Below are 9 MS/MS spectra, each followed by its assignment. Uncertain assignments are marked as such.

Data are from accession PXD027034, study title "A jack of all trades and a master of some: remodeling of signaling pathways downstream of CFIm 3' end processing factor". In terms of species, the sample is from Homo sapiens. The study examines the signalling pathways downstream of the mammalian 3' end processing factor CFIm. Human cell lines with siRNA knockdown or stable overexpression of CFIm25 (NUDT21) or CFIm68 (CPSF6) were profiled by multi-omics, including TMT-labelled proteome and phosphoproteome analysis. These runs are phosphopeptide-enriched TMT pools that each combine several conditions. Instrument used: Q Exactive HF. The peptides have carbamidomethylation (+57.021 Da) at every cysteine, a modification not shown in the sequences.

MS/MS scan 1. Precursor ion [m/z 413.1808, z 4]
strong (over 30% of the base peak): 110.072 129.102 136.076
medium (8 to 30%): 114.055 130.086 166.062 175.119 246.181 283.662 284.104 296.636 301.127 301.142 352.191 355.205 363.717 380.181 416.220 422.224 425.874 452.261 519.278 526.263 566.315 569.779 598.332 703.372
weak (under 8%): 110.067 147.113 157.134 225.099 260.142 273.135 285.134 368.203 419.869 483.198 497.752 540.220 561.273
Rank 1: [Acetyl]-AYHSGYGAHGS[Phospho]KHR
Probability correct: 99%
Matched peaks: Imm-H at 110.072, Imm-Y at 136.076, y1 at 175.119, y5-H3PO4 at 566.315, y6-H3PO4^2 at 352.191, y11-H3PO4^2 at 569.779, y8-H3PO4^2 at 416.220, b1 at 114.055, y5-H3PO4^2 at 283.662, internal-YH at 301.127, y10-H3PO4^2 at 526.263, y6-H3PO4 at 703.372, b4-H2O at 483.198, b5-H2O at 540.220, y9-H3PO4^2 at 497.752, internal-YH-CO at 273.135, internal-HS at 225.099

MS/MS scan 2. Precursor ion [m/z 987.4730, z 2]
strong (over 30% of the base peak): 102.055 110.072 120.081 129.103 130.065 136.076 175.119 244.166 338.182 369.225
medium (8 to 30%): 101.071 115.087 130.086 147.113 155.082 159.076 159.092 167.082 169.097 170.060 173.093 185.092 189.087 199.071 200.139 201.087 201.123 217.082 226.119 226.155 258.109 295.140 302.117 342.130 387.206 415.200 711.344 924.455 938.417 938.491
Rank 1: no confident match

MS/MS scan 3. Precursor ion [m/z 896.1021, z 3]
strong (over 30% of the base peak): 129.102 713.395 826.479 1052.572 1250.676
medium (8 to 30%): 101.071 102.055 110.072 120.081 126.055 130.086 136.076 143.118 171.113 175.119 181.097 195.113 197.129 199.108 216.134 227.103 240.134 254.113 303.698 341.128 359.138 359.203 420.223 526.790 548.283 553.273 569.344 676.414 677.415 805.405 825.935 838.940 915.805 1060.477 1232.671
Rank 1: no confident match

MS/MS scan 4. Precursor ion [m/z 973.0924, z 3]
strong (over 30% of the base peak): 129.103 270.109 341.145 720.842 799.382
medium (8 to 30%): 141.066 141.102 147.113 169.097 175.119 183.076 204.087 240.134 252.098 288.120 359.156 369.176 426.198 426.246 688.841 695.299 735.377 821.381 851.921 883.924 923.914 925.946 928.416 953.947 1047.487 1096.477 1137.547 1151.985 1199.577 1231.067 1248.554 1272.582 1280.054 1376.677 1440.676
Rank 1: unassigned

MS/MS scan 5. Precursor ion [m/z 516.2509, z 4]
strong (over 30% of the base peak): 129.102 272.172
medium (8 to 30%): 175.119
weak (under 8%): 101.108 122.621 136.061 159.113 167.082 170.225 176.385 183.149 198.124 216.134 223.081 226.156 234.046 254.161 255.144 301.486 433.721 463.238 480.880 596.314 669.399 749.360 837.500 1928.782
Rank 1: no confident match

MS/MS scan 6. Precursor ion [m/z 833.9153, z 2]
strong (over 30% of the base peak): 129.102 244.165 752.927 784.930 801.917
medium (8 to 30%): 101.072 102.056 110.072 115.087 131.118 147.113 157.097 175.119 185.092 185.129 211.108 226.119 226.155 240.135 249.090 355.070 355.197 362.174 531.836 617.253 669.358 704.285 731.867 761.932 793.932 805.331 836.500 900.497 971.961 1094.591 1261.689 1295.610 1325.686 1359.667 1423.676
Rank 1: TM[Oxidation]LLLSRS[Phospho]PEAQPK
Probability correct: 75%
Alternatives: TM[Oxidation]LLLS[Phospho]RSPEAQPK - 20%
The peaks do not settle the modification site.
Matched peaks under the best match: y2 at 244.165, y1-H2O at 129.102, precursor-H3PO4^2 at 784.930, precursor-CH4SO^2 at 801.917, y1 at 147.113, y2-H2O at 226.155, y6 at 669.358, b2 at 249.090, b3 at 362.174, Imm-Q at 101.072, b12-CH4SO at 1359.667, b8-H3PO4 at 900.497, Imm-E at 102.056, b2-CH4SO at 185.092, b12-H3PO4 at 1325.686, b12 at 1423.676, b11 at 1295.610, y3-NH3 at 355.197, y10-H3PO4 at 1094.591

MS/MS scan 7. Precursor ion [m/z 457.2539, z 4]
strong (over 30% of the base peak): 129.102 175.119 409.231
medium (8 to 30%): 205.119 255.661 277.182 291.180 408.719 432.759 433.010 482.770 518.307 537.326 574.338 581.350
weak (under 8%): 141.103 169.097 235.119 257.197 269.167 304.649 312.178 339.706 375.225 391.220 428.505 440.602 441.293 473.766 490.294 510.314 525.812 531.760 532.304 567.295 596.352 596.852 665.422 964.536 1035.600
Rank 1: unassigned

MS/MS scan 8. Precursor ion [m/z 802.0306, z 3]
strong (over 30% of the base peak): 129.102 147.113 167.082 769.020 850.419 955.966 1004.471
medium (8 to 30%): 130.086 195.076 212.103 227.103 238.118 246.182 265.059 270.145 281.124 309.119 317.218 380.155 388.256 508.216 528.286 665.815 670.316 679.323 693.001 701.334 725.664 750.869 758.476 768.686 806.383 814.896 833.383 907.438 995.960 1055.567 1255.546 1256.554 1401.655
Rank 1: ASAPS[Phospho]PNAQVACDHCLKEAAVK
Probability correct: 50%
Alternatives: AS[Phospho]APSPNAQVACDHCLKEAAVK - 45%
The peaks do not settle the modification site.
Matched peaks under the best match: y1-H2O at 129.102, y17^2 at 955.966, y15^2 at 850.419, y1 at 147.113, y12^2 at 701.334, y16^2 at 907.438, b3-H2O at 212.103, y12 at 1401.655, y13^2 at 750.869, b9-H3PO4 at 806.383, y9^2 at 528.286, y19^3 at 725.664, y1-NH3 at 130.086, y9 at 1055.567, y14^2 at 814.896, y2 at 246.182, y4 at 388.256, y11^2 at 665.815, y7 at 758.476, y3 at 317.218

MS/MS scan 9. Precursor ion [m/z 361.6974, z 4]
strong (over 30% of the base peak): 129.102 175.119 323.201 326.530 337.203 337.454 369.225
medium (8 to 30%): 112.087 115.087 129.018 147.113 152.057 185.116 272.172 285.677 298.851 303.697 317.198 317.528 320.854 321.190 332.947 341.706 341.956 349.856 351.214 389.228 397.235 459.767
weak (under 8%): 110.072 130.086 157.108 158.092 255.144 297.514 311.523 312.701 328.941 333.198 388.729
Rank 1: none found